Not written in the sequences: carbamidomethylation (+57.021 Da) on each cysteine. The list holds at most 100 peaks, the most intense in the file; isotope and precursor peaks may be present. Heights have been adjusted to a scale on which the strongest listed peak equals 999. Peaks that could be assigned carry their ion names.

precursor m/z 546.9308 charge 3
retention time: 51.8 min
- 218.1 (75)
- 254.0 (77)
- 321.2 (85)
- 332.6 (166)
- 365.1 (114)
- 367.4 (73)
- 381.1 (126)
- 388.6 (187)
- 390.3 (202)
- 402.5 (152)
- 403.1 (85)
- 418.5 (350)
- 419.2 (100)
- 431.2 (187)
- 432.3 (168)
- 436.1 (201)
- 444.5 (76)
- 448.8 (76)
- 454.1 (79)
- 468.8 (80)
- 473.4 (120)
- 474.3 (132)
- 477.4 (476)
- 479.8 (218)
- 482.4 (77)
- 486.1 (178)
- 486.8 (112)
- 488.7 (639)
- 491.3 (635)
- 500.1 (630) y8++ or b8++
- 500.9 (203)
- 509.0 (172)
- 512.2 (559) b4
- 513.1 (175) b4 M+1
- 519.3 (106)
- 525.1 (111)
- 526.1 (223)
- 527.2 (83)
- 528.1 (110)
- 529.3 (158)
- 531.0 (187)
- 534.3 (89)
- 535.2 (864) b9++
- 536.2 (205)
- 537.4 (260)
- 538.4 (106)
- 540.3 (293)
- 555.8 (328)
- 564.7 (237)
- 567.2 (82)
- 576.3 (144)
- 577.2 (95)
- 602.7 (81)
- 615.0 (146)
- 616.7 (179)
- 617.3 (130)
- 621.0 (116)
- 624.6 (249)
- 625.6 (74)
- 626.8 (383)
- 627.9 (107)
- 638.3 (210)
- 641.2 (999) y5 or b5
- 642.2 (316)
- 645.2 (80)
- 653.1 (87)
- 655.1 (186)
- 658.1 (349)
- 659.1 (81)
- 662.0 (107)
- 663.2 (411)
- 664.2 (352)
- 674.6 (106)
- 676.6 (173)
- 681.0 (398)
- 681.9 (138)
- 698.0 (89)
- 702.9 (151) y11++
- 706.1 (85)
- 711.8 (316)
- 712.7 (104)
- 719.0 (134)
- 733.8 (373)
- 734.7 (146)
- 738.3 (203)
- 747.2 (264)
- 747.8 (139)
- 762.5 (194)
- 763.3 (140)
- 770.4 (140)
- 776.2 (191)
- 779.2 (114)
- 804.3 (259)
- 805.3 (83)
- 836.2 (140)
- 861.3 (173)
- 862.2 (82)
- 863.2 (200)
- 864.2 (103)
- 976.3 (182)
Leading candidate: SFNYEQTKAFEFK
Assignment confidence: 50%
Runners-up: TALENFSRALEQME (confidence 25%)
Measured neutral mass: 1637.771 Da

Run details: Proteolysis was carried out with trypsin. Fragmentation used: CID. Fragment m/z values are accurate only to about 0.5.